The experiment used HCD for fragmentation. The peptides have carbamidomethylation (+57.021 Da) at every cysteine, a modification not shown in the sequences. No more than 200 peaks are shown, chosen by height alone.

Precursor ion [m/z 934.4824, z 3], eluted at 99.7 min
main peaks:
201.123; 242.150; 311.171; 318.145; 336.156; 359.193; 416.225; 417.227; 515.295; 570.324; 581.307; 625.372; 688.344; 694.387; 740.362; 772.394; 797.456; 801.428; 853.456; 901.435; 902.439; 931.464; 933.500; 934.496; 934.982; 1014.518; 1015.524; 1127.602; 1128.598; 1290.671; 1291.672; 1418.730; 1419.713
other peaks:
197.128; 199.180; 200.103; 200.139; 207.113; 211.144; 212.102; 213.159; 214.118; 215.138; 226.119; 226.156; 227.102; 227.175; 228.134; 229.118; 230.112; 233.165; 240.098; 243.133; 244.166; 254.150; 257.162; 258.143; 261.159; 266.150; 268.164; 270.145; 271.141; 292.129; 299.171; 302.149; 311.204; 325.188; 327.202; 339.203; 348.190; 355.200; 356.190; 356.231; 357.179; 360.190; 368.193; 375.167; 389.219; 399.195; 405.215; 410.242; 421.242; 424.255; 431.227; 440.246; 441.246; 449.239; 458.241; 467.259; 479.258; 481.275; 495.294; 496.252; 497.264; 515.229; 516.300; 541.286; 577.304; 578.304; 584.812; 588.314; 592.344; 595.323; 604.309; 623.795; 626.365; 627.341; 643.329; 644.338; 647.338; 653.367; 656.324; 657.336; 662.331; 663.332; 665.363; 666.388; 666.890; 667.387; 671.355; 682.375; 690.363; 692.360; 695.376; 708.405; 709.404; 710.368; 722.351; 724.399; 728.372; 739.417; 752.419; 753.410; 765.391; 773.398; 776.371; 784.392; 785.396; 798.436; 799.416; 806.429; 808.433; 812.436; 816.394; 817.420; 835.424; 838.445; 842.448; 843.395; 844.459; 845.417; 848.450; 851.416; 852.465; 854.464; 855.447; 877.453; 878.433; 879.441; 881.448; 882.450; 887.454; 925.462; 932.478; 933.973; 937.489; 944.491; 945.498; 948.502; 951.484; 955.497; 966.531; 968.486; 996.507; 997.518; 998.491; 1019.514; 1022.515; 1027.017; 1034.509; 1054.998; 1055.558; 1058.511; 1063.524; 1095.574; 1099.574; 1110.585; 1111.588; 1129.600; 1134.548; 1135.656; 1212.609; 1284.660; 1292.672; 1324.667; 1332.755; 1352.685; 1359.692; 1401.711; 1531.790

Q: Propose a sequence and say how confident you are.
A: [Carbamyl]-VAGQYSTGKTSFIQYLLEQEVPGSR
Probability correct: 90%

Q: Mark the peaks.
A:
416.225: y4
515.295: y5
644.338: y6
772.394: y7
901.435: y8
1014.518: y9
1127.602: y10
1290.671: y11
1418.730: y12
1531.790: y13
214.118: b2
271.141: b3
399.195: b4
692.360: b13²⁺
302.149: y3-NH3
200.103: y4-NH3²⁺
996.507: y9-H2O
1110.585: y10-NH3
1401.711: y12-NH3
925.462: y16-NH3²⁺
197.128: internal VP
199.180: internal LL-CO
201.123: internal EV-CO
215.138: internal LE-CO
227.175: internal LL
229.118: internal EV
233.165: internal FI-CO
242.150: internal IQ
243.133: internal LE
254.150: internal VPG
261.159: internal FI
292.129: internal QY
318.145: internal TSF-H2O
336.156: internal TSF
348.190: internal SFI
357.179: internal QEV
389.219: internal FIQ
405.215: internal IQY
449.239: internal TSFI
417.227: y4 13C
516.300: y5 13C
773.398: y7 13C
902.439: y8 13C
997.518: y9-H2O 13C
1015.524: y9 13C
1111.588: y10-NH3 13C
1128.598: y10 13C
1129.600: y10 13C2
1291.672: y11 13C
1292.672: y11 13C2